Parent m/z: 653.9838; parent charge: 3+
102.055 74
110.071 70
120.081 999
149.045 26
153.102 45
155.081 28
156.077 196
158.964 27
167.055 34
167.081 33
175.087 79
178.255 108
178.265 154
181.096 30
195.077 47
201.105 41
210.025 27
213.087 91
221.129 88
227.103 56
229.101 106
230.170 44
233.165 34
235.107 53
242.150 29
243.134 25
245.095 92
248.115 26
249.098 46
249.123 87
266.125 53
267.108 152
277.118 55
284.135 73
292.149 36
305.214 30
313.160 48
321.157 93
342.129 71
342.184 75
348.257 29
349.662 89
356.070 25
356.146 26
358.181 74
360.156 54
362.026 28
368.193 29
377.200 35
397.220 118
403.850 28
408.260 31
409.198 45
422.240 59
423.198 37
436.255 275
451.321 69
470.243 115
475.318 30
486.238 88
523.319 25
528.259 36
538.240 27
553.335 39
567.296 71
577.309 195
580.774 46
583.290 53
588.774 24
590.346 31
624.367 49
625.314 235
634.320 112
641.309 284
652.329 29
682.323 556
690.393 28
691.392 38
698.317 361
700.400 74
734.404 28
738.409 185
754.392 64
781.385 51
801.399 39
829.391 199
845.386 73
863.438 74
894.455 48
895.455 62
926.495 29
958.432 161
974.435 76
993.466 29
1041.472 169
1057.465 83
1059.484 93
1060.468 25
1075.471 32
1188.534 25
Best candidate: [TMTpro]-MM[Oxidation]DFETFLPMLQH - 75%; else [TMTpro]-MMDFETFLPM[Oxidation]LQH - 10%; else [TMTpro]-MMDFETFLP[Oxidation]MLQH - 10%
Positional isomers that this scan does not fully resolve.
Protein: Myosin light chain 3 (Myl3, P09542)
Taxon: Mus musculus
Observed mass: 1958.930 Da
Identified fragments, assuming the first: 102.055 (imm(E)) | 110.071 (imm(H)) | 120.081 (imm(F)) | 156.077 (y1) | 266.125 (y2-H2O) | 267.108 (y2-NH3) | 284.135 (y2) | 305.214 (tag ion) | 313.160 (y5++) | 342.184 (int LPM) | 397.220 (y3) | 408.260 (a1) | 436.255 (b1) | 470.243 (int PMLQ) | 528.259 (y4) | 583.290 (b2) | 625.314 (y5) | 634.320 (b3-CH4SO) | 698.317 (b3) | 781.385 (b4-CH4SO) | 845.386 (b4) | 974.435 (b5) | 1057.465 (b6-H2O) | 1075.471 (b6)

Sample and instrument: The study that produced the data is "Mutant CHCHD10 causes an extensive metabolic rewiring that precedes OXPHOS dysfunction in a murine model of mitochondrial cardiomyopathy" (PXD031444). The material is from Mus musculus. Experimental condition: material: heart. Digestion protease: trypsin. Peptides were fragmented with HCD and the spectra were recorded on Orbitrap Fusion Lumos.